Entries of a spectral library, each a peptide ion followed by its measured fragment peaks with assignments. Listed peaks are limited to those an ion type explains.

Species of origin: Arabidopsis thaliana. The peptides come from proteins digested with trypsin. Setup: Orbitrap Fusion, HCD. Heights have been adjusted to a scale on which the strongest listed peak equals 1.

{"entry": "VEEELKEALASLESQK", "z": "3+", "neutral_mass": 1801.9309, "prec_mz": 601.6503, "ms2": [[201.123, 1.00, "a2"], [229.118, 0.65, "b2"], [691.361, 0.60, "y6"], [762.397, 0.57, "y7"], [129.102, 0.44, "y1-H2O"], [362.204, 0.39, "y3"], [491.246, 0.38, "y4"], [929.466, 0.28, "b8 isotope"], [928.461, 0.26, "b8"], [259.093, 0.23, "int. EE"], [604.329, 0.22, "y5"], [1075.558, 0.18, "y10"], [779.410, 0.18, "y14-NH3++"], [844.434, 0.17, "y15-NH3++ isotope"], [875.481, 0.15, "y8"], [946.517, 0.15, "y9"], [843.931, 0.14, "y15-NH3++"], [473.235, 0.13, "y4-H2O"], [258.145, 0.13, "y2-NH3"], [147.113, 0.13, "y1"], [102.055, 0.12, "imm E"], [388.135, 0.11, "int. EEE"], [358.161, 0.10, "b3"], [242.186, 0.10, "int. LK"], [241.082, 0.10, "int. EE-H2O"], [275.171, 0.09, "y2"], [157.133, 0.09, "int. AL-CO"], [857.428, 0.09, "b7"], [442.265, 0.09, "int. LKEA"], [231.098, 0.08, "int. EE-CO"], [330.167, 0.08, "a3"], [487.204, 0.07, "b4"], [185.128, 0.07, "int. AL"], [216.098, 0.07, "int. SQ"], [243.134, 0.07, "int. EL"], [257.161, 0.07, "y2-H2O"], [370.126, 0.06, "int. EEE-H2O"], [130.086, 0.06, "y1-NH3"], [501.222, 0.06, "int. EEEL"]]}
Probability correct: 99%

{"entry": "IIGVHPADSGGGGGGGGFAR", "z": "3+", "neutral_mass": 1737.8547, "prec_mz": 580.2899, "ms2": [[199.181, 1.00, "a2"], [1219.549, 0.71, "y15"], [564.290, 0.67, "y6"], [110.071, 0.58, "imm H"], [621.311, 0.57, "y7"], [507.270, 0.54, "y5"], [757.355, 0.52, "y18++ isotope"], [294.157, 0.50, "int. GVH"], [678.336, 0.47, "y8"], [756.851, 0.31, "y18++"], [735.354, 0.30, "y9"], [175.119, 0.24, "y1"], [669.801, 0.23, "y16-H2O++"], [450.243, 0.22, "y4"], [792.371, 0.22, "y10"], [520.328, 0.20, "b5"], [246.155, 0.19, "y2"], [748.344, 0.18, "y18-NH3++"], [282.648, 0.18, "y6++"], [227.174, 0.17, "b2"], [1061.527, 0.15, "b12"], [407.241, 0.13, "int. IGVH"], [284.197, 0.12, "b3"]]}
Probability correct: 99%

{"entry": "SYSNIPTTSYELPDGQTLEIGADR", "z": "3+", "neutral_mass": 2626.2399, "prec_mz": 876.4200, "ms2": [[1271.624, 1.00, "y12"], [1059.547, 0.36, "y10"], [223.108, 0.34, "a2"], [531.289, 0.33, "y5"], [874.465, 0.32, "y8"], [565.261, 0.32, "b5"], [418.205, 0.30, "y4"], [773.414, 0.29, "y7"], [679.295, 0.29, "int. PTTSYE"], [660.332, 0.27, "y6"], [636.315, 0.27, "y12++"], [251.102, 0.24, "b2"], [175.119, 0.20, "y1"], [452.178, 0.19, "b4"], [434.168, 0.18, "b4-H2O"], [1174.577, 0.16, "y11"], [136.076, 0.14, "imm Y"], [1254.607, 0.14, "y12-NH3"], [1384.705, 0.14, "y13"], [202.082, 0.12, "int. SN"], [1253.626, 0.12, "y12-H2O"], [213.087, 0.12, "int. PD"], [398.169, 0.12, "int. PDGQ"], [282.145, 0.10, "int. PTT-H2O"], [692.860, 0.10, "y13++"], [547.250, 0.09, "b5-H2O"], [627.811, 0.09, "y12-H2O++ isotope"], [548.237, 0.09, "b5-NH3"], [537.266, 0.09, "a5"], [387.187, 0.07, "int. PTTS"], [293.114, 0.07, "int. YE"], [270.108, 0.07, "int. PDG"], [287.137, 0.06, "int. GQT"], [380.145, 0.06, "int. SYE"], [320.122, 0.06, "b3-H2O"], [627.309, 0.06, "y12-H2O++"], [315.166, 0.06, "int. SNI"], [1243.538, 0.06, "b11"], [181.096, 0.06, "y3++"], [1513.764, 0.06, "y14"], [199.107, 0.05, "int. PT"], [1042.507, 0.05, "y10-NH3"], [300.154, 0.05, "int. PTT"], [1002.524, 0.04, "y9"]]}
Probability correct: 99%